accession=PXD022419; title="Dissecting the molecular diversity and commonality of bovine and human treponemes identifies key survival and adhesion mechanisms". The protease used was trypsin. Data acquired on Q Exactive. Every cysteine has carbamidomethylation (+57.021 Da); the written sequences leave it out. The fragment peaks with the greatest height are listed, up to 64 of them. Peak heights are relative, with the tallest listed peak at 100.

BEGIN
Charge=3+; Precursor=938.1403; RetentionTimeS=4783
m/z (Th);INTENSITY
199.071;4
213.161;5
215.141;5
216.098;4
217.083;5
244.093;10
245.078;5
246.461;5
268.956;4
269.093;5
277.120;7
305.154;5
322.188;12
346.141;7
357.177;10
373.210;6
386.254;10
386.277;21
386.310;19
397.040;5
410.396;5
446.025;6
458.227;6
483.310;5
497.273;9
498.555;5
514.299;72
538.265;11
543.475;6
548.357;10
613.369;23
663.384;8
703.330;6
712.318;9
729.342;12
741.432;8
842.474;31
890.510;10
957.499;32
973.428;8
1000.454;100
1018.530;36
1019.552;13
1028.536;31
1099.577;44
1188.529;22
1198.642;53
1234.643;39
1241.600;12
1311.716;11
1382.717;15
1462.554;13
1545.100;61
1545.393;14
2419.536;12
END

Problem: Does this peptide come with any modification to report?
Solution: Modifications to report: none.

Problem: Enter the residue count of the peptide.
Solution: Peptide length = 26 residues.

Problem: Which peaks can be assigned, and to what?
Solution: y4 = 514.30 | y5 +V = 613.37 | y6 +Q = 741.43 | y7 +T = 842.47 | y8 +D = 957.50 | y9 +A = 1028.54 | y10 +A = 1099.58 | y11 +V = 1198.64 | b2 +NE = 244.09 | b3 +L = 357.18 | b4 +T = 458.23 | b7 +AAE = 729.34 | y4-NH3 = 497.27 | b7-NH3 = 712.32 | a2 = 216.10 | int DT-H2O = 199.07 | int IV = 213.16 | int LT = 215.14 | int DT = 217.08

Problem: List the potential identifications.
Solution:
* NELTAAEIAEADCIIVAADTQVPLER (almost certain)

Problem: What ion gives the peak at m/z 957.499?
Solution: The peak at m/z 957.499 is y8: the last 8 residues (DTQVPLER), charge 1+.

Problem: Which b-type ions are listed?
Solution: b2, b3, b4 and b7.

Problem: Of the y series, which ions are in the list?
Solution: y4, y5, y6, y7, y8, y9, y10 and y11.

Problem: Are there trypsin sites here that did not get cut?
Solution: There are none.